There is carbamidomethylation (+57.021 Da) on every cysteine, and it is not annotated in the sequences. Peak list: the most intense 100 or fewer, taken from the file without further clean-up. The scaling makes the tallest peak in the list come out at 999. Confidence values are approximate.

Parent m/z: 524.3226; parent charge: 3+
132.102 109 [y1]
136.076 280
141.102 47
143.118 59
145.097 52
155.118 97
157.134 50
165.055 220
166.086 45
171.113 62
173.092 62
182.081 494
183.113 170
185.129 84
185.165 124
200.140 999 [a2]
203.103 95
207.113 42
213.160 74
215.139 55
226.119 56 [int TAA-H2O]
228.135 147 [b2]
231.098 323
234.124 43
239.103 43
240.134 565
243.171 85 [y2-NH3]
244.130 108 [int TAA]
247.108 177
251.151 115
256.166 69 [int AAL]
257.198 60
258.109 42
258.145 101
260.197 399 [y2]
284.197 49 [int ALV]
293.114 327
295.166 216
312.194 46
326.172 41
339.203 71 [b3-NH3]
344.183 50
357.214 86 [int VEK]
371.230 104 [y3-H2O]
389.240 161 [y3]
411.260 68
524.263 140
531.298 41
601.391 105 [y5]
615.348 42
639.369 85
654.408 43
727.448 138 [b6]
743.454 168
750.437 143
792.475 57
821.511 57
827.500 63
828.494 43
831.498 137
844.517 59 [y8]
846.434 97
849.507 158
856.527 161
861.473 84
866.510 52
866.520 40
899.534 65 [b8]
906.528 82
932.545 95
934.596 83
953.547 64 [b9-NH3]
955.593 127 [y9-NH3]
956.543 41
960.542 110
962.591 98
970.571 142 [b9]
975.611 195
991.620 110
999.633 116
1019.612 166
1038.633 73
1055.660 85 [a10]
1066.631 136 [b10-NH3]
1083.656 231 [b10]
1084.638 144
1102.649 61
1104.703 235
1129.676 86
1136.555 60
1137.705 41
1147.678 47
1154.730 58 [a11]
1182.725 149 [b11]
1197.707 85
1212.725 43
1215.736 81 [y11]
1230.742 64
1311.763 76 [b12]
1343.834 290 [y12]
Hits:
1. NIKKDKTAALVEKL (confidence 0.99)
Modifications: none
Calculated mass: 1569.9454 Da
Precursor error: +0.4 ppm
Share of listed intensity explained: 35%
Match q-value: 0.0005
From protein: Elongation factor 2 (eef-2, P29691)
Position in protein: 300-313
Neutral mass: 1569.946 Da
Specificity: one end was not made by the enzyme

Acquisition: Sample source (organism): Caenorhabditis elegans. Protein digestion was performed with chymotrypsin.